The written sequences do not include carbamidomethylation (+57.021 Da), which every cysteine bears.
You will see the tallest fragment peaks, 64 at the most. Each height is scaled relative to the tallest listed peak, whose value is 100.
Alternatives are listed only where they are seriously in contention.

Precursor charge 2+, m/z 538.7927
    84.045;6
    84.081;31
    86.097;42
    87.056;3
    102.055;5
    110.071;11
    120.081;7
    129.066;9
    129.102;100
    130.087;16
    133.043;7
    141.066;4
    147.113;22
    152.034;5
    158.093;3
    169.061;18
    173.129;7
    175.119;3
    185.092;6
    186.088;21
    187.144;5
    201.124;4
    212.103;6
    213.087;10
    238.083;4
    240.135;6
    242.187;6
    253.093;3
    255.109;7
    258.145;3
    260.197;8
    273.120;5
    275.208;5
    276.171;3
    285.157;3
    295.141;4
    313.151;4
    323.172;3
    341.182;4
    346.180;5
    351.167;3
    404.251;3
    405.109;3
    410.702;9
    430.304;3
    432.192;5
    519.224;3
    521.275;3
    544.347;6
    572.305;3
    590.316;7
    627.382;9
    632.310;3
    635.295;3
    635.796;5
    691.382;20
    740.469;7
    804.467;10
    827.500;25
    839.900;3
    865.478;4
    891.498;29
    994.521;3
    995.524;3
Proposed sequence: GQSIM(+15.99)NGIIK
Estimated probability: 99%
Calculated mass: 1075.5696 Da; Precursor mass error: +1.2 ppm; Intensity explained: 68%; Measured neutral mass: 1075.571 Da; Order not shown by the fragments: G1-Q2, G7-I8
Annotation: imm(Q-NH3) = 84.045 | imm(K-NH3) = 84.081 | imm(L/I) = 86.097 | imm(N) = 87.056 | y1-H2O+ = 129.102 | y1-NH3+ = 130.087 | y1+ = 147.113 | a2+ = 158.093 | b2-NH3+ = 169.061 | b2+ = 186.088 | y2-H2O+ = 242.187 | b3-H2O+ = 255.109 | y2+ = 260.197 | b3+ = 273.120 | NGI internal = 285.157 | y4+ = 430.304 | IM(+15.99)NG internal = 432.192 | y5+ = 544.347 | y6-CH4SO+ = 627.382 | y6+ = 691.382 | y7-CH4SO+ = 740.469 | y7+ = 804.467 | y8-CH4SO+ = 827.500 | y8+ = 891.498

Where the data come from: Organism of origin: Borreliella burgdorferi. Sample conditions: run type: fraction series; strain: B31-5A4; extract: total proteome, high pH reversed-phase fractionation; fraction: fraction 11.